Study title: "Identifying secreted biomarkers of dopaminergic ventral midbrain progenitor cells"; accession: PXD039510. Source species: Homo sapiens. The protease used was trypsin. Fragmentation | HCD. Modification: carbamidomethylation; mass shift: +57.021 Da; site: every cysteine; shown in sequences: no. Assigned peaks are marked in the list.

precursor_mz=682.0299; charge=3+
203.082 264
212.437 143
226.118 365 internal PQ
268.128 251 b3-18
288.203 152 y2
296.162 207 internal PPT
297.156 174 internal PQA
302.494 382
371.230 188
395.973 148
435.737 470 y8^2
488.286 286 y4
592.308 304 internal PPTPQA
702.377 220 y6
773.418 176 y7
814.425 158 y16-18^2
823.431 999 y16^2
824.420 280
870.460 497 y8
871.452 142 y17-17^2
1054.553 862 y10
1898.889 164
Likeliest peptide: STPIPPTPQAPSPAVDAEIR (prob. 90%)
Chemical formula: C90H146N24O30
Precursor mass error: +2.1 ppm
Backbone bonds with an ion: 7 of 19
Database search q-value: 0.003
Source protein: Nestin (NES, P48681)
Location: 387-406
Protein's organism: Homo sapiens
Measured neutral mass: 2043.068 Da
Cleavage: one end was not made by the enzyme